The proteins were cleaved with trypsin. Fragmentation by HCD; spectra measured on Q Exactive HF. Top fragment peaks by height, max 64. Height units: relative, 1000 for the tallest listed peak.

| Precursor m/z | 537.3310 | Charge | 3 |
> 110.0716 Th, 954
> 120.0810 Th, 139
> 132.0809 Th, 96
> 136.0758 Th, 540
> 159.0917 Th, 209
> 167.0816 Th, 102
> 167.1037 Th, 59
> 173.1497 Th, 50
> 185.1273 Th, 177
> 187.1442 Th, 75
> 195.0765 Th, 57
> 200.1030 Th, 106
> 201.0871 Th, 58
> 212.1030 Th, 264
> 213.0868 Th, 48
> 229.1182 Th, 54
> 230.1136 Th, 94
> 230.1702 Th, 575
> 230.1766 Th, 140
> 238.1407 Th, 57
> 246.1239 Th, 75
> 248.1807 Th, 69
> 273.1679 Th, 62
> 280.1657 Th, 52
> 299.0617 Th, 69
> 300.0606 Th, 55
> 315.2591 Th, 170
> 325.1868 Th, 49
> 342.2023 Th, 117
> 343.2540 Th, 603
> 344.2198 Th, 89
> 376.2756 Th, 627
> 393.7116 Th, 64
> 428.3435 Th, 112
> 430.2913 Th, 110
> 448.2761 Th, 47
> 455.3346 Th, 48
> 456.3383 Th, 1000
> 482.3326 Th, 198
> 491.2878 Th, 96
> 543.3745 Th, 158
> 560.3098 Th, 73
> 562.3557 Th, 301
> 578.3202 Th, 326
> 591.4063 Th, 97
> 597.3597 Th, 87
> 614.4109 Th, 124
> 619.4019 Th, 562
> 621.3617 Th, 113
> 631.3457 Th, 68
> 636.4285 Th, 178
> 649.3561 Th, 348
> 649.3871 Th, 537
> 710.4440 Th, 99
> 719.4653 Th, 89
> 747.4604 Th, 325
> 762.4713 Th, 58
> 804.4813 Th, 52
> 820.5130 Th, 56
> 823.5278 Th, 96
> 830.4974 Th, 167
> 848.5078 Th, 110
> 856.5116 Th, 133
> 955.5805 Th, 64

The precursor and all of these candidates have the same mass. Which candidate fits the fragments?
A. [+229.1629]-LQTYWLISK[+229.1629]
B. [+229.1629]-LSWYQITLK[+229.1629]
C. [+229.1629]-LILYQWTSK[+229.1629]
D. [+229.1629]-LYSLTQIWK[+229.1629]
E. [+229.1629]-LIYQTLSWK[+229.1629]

E, which is [+229.1629]-LIYQTLSWK[+229.1629].

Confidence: 99%
Assignments: 136.0758: imm(Y), 159.0917: imm(W), 212.1030: int(QT-H2O), 230.1136: int(QT), 230.1702: tag ion, 273.1679: y2-NH3++, 315.2591: a1, 343.2540: b1, 376.2756: y1, 428.3435: a2, 456.3383: b2, 562.3557: y2, 591.4063: a3, 619.4019: b3, 649.3871: y3, 719.4653: a4, 747.4604: b4, 762.4713: y4, 820.5130: a5, 830.4974: b5-H2O, 848.5078: b5